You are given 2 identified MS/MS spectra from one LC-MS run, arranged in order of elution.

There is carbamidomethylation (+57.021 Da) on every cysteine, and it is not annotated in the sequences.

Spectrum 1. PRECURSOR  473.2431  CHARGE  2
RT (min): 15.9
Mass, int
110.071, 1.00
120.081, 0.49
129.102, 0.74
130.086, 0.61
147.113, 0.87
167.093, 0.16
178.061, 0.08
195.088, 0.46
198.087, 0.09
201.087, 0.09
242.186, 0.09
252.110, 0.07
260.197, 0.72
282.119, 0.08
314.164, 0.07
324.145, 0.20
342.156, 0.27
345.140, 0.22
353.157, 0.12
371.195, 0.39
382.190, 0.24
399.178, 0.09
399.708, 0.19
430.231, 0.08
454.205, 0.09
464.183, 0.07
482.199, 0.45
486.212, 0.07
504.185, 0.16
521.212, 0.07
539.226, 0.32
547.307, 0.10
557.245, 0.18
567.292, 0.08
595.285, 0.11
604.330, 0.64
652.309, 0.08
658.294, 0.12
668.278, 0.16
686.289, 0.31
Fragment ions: y1 +K 147.113, y2 +L 260.197, y5 +SAE 547.307, y6 +G 604.330, y7++ +H 371.195, y8++ +G 399.708, b3 +FGH 342.156, b4 +G 399.178, b5 +S 486.212, b6 +A 557.245, b7 +E 686.289, y1-H2O 129.102, y1-NH3 130.086, y2-H2O 242.186, b3-H2O 324.145, b7-H2O 668.278, a3 314.164, a7 658.294, int(GH-CO) 167.093, int(GH) 195.088, int(AE) 201.087, int(GHG) 252.110, int(HGS) 282.119, int(GSAE) 345.140, int(HGSA) 353.157, H immonium 110.071, F immonium 120.081
Peptide call: FGHGSAELK
Assignment confidence: secure, 99%
Chemical formula: C42H64N12O13 | Calculated monoisotopic mass: 944.4716 Da | Explained intensity: 82% | Neutral mass: 944.472 Da

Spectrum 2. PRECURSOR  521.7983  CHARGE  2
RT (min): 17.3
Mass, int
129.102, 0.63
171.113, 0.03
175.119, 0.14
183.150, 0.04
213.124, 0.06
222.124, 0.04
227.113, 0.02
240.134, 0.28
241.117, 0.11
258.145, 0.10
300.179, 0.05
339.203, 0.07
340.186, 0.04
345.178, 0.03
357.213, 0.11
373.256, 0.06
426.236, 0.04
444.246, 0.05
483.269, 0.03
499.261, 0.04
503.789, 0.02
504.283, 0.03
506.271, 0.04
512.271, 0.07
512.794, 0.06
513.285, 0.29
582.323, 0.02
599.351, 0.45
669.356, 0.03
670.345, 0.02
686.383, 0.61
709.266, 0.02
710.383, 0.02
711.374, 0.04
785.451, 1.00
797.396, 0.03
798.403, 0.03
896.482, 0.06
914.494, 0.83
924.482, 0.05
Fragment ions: y1 +R 175.119, y3 +VV 373.256, y5 +PE 599.351, y5++ 300.179, y6 +S 686.383, y7 +V 785.451, y8 +E 914.494, b2 +KE 258.145, b3 +V 357.213, b4 +S 444.246, b6 +PE 670.345, y5-NH3 582.323, y6-NH3 669.356, y8-H2O 896.482, b2-H2O 240.134, b2-NH3 241.117, b3-H2O 339.203, b3-NH3 340.186, b4-H2O 426.236, p-H2O++ 512.794, p-NH3++ 513.285
Peptide call: KEVSPEVVR
Assignment confidence: secure, 99%
Chemical formula: C45H79N13O15 | Calculated monoisotopic mass: 1041.5819 Da | Explained intensity: 77% | Neutral mass: 1041.582 Da

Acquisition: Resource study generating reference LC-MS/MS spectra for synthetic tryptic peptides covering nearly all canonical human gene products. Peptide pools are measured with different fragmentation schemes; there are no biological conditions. Conditions of this sample: run type: standard. Fragmentation by HCD. Origin: chemical peptide synthesis.